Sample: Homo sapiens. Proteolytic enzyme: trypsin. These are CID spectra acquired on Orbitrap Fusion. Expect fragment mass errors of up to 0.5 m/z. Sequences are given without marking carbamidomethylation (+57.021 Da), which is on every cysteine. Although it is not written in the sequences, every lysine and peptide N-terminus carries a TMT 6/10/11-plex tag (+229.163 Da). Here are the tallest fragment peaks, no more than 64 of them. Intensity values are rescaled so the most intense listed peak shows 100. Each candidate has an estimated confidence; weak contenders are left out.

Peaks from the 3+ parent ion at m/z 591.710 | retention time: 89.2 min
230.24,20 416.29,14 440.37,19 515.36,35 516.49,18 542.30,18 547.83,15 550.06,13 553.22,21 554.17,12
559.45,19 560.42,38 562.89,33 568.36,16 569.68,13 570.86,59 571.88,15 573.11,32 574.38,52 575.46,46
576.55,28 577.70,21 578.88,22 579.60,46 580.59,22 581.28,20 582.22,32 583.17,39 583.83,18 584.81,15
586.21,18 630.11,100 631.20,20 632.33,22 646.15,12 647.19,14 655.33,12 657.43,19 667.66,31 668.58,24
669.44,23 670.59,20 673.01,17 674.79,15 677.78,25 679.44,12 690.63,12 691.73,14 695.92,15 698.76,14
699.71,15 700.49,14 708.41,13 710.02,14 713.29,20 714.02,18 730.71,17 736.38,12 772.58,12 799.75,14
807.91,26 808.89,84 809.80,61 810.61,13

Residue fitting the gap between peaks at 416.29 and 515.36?
Spacing 99.07 -> valine (V), residue mass 99.07.

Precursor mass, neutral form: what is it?
Result 1772.108 Da; calc: (m/z − 1.00728) × 3.

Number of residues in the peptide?
It has 13 residues.

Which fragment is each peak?
y(4): 440.37
y(9)^2: 581.28
y(10)^2: 630.11
y(11)^2: 679.44
b(2): 416.29
b(3): 515.36
b(9)^2: 667.66

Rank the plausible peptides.
SVVPGPPLKPAPR
Chance of being right: 95%

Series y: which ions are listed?
y4, y9, y10 and y11.